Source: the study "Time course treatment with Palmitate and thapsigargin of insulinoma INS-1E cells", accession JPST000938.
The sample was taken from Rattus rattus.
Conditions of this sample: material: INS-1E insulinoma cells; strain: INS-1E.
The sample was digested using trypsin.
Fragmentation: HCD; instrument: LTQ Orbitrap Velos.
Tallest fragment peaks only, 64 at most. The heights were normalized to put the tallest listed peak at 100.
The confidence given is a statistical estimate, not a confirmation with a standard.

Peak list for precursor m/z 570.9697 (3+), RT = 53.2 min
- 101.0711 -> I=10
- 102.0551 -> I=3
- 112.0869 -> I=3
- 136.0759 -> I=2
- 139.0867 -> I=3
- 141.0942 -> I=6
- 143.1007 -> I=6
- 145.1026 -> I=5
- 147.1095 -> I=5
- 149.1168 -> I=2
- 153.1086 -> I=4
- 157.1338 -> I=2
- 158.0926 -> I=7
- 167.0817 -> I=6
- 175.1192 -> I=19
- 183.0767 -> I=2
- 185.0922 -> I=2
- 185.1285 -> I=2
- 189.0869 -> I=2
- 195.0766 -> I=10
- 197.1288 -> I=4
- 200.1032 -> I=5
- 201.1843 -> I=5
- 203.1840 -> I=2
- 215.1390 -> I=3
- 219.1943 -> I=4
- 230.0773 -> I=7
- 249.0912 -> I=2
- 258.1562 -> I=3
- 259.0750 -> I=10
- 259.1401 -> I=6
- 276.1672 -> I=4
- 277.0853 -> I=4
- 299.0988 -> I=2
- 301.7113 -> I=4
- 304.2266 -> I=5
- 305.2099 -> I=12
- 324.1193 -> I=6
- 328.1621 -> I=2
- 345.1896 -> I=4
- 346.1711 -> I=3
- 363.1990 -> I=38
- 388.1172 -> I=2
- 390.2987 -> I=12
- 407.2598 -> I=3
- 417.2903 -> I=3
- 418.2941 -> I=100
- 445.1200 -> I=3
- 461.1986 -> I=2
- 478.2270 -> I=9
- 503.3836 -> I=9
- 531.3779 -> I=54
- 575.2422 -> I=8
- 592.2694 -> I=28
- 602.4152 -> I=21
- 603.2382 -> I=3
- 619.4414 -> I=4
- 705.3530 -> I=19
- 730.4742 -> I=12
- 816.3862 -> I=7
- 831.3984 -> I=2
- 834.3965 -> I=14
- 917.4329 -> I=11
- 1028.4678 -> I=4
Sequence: [iTRAQ8plex]-LLAQM[Oxidation]EINDSTR [99%]
Modified residues: an iTRAQ 8-plex tag on the N-terminus and oxidation on M5; Elemental formula: C64[13C]7H123N20[15N]O25S; Error: -3.0 ppm; Backbone bonds with an ion: 11 of 11; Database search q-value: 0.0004; Source protein: Neurobeachin (Nbea, A0A8I6AP41); Stretches of unproven order: none
Assignments: b1 418.2941, b2 531.3779, y3 363.1990, y5 592.2694, b3 602.4152, y6 705.3530, y1 175.1192, y7 834.3965, a1 390.2987, whole tag 305.2099, b4 730.4742, y8-CH4SO 917.4329, int. M[Oxidation]E-H2O 259.0750, imm(Q) 101.0711, y4 478.2270, a2 503.3836, y5-NH3 575.2422, y1-NH3 158.0926, y7-H2O 816.3862, int. ND 230.0773, y2-NH3 259.1401, int. AQ 200.1032, y2 276.1672, int. M[Oxidation]E 277.0853, y3-H2O 345.1896, y3-NH3 346.1711, y2-H2O 258.1562, imm(E) 102.0551, imm(R-NH3) 112.0869, int. M[Oxidation]E-CO 249.0912, int. LA 185.1285, y4-NH3 461.1986, int. LA-CO 157.1338, int. ST 189.0869